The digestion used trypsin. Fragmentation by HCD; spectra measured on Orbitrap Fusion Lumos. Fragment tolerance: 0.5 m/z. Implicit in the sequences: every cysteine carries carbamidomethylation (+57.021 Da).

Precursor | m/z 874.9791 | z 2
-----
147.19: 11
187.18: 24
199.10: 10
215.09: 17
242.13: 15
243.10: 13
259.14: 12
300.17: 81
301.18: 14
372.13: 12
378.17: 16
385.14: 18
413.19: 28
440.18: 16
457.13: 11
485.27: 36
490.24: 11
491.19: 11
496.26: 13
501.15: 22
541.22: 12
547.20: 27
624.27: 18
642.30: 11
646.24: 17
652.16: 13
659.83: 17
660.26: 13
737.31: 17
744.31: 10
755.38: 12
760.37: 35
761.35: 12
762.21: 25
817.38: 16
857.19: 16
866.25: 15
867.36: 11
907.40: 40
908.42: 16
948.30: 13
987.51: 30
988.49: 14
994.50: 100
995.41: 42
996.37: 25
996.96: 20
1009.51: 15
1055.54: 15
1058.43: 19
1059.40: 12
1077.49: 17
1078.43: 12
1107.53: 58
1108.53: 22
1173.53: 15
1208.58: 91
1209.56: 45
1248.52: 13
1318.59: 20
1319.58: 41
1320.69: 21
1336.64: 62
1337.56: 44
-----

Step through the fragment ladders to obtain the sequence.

The precursor at m/z 874.9791 with charge 2+ has a neutral mass of 1747.944 Da.

y series from the C-terminal end, starting value H2O + H+ (19.018):
y1 147.19: +128.17 = K/Q
y? 490.24: +343.05 = residues not identified by this step
y? 547.20: +56.96 = G
y? 646.24: +99.04 = V
y? 760.37: +114.13 = N
y? 907.40: +147.03 = F
y? 994.50: +87.10 = S
y? 1107.53: +113.03 = L/I
y? 1208.58: +101.05 = T
y? 1336.64: +128.06 = K/Q
From the final y ion to the whole peptide (MH+): 412.31 = residues not identified by this step

b ladder from the N-terminus, baseline proton = 1.007:
b? 300.17: +299.16 = a gap that may be L/I + W (this step gives no order)
b? 413.19: +113.02 = L/I
b? 541.22: +128.03 = K/Q
b? 642.30: +101.08 = T
b? 755.38: +113.08 = L/I

The steps fix <299.16>L(K/Q)TLSFNVG<343.05>(K/Q), where a mass stands for residues that they leave open. Mass does not tell L from I, so L stands for either.

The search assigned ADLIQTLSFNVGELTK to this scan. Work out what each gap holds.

299.16 = ADL (calculated 299.148)
343.05 = ELT (calculated 343.174)
Total: 1747.936 Da calculated, 1747.944 Da from the precursor.

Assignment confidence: 99%
Assigned peaks: 147.19 (y1); 300.17 (b3); 385.14 (a4); 413.19 (b4); 490.24 (y4); 541.22 (b5); 547.20 (y5); 624.27 (b6-H2O); 642.30 (b6); 646.24 (y6); 737.31 (b7-H2O); 755.38 (b7); 760.37 (y7); 761.35 (y7 M+1); 907.40 (y8); 908.42 (y8 M+1); 994.50 (y9); 995.41 (y9 M+1); 1107.53 (y10); 1108.53 (y10 M+1); 1208.58 (y11); 1209.56 (y11 M+1); 1319.58 (y12-NH3); 1320.69 (y12-NH3 M+1); 1336.64 (y12); 1337.56 (y12 M+1)